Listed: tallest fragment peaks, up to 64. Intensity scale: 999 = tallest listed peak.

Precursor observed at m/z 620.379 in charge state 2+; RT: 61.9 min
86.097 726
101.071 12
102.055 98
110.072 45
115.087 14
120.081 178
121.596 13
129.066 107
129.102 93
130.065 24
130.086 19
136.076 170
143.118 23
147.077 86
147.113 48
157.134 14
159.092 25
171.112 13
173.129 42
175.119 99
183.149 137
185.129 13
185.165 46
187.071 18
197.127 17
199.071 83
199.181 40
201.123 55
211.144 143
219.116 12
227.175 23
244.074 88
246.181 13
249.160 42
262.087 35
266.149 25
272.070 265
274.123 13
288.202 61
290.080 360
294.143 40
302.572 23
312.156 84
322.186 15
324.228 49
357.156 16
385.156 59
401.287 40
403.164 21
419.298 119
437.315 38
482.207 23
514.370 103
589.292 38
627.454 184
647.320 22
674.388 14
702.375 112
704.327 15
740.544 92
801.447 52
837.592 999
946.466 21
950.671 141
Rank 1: EC(+57.02)LPLILIIR - possible, 40%; else EC(+57.02)LPLILILR - possible, 40%; else EC(+57.02)LPLIIILR - unlikely, 15%
Fragment assignments, assuming the first: 86.10 [immonium L/I]; 102.06 [a1]; 175.12 [y1]; 183.15 [internal LP-CO]; 199.18 [internal LI-CO]; 211.14 [internal LP]; 227.18 [internal LI]; 262.09 [a2]; 272.07 [b2-H2O]; 274.12 [internal C(+57.02)L]; 288.20 [y2]; 290.08 [b2]; 324.23 [internal LPL]; 385.16 [b3-H2O]; 401.29 [y3]; 403.16 [b3]; 419.30 [y7(2+)]; 437.32 [internal LPLI]; 482.21 [b4-H2O]; 514.37 [y4]; 627.45 [y5]; 740.54 [y6]; 837.59 [y7]; 950.67 [y8]

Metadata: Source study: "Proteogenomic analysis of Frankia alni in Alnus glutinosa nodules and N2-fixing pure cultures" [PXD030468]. The protease used was trypsin. Source instrument: Q Exactive HF.